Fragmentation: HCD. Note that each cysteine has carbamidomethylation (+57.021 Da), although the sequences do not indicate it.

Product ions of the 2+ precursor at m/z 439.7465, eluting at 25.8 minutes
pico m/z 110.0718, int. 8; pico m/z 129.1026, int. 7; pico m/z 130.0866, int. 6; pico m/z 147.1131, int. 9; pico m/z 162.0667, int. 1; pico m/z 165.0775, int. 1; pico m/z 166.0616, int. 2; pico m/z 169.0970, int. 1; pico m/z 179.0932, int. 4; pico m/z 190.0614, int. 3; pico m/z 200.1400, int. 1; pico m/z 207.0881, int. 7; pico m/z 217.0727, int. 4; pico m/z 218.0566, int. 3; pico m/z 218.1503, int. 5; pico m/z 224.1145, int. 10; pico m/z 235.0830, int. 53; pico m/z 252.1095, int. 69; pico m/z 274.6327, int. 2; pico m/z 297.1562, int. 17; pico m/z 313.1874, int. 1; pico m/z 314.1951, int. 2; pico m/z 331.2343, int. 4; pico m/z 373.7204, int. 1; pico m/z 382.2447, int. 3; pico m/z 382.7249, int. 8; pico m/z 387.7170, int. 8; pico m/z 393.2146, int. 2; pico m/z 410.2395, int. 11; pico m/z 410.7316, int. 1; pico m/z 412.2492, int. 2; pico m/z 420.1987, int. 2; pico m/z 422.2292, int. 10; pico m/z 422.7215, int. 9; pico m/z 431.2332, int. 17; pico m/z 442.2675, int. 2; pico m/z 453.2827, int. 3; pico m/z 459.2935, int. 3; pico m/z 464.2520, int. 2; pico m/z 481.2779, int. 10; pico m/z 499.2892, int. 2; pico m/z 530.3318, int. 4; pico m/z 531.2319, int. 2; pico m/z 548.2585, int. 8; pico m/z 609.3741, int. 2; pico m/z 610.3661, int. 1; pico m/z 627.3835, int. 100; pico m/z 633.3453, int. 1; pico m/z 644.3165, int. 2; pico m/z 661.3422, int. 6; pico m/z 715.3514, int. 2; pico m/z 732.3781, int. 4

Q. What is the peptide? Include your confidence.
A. NHPAQLAK, confident

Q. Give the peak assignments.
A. H immonium = 110.0718, y1-18 = 129.1026, y1-17 = 130.0866, y1 = 147.1131, int. PA = 169.0970, y2-18 = 200.1400, y2 = 218.1503, a2 = 224.1145, b2-17 = 235.0830, b2 = 252.1095, b5^2 = 274.6327, int. PAQ = 297.1562, int. AQL = 313.1874, y6^2 = 314.1951, y3 = 331.2343, y7^2 = 382.7249, int. PAQL = 410.2395, b4 = 420.1987, prec-17^2 = 431.2332, y4-17 = 442.2675, y4 = 459.2935, int. PAQLA = 481.2779, y5 = 530.3318, b5-17 = 531.2319, b5 = 548.2585, y6 = 627.3835, a6 = 633.3453, b6-17 = 644.3165, b6 = 661.3422, b7-17 = 715.3514, b7 = 732.3781